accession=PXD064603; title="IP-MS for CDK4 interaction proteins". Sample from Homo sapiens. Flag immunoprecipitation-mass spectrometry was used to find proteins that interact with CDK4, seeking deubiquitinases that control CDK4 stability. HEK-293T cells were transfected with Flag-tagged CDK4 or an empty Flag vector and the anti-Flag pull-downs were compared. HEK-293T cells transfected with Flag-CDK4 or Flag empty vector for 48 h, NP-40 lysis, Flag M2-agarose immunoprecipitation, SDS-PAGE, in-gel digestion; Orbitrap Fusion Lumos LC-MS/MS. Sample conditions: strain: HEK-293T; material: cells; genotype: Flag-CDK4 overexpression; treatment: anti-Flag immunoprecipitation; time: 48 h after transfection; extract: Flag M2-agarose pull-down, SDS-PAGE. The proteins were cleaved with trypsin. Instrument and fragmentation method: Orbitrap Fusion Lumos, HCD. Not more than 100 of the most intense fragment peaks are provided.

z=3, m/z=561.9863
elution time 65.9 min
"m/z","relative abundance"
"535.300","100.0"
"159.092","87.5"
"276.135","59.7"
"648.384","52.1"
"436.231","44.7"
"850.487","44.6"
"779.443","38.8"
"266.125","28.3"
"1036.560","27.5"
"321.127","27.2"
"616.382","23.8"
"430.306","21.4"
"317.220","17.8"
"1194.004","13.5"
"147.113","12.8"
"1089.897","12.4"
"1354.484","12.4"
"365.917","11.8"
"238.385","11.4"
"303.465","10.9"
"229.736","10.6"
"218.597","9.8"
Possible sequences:
* H[Carbamidomethyl]AVAVIWAYWLGLK, probability 40%
* [Carbamidomethyl]-HAVAVIWAYWLGLK, probability 35%
Localization is not certain.
Neutral mass: 1682.937 Da
Annotated peaks for the first candidate: 535.300 b5+ | 159.092 imm. W | 648.384 b6+ | 436.231 b4+ | 850.487 y7+ | 779.443 y6+ | 266.125 b2+ | 1036.560 y8+ | 616.382 y5+ | 430.306 y4+ | 317.220 y3+ | 147.113 y1+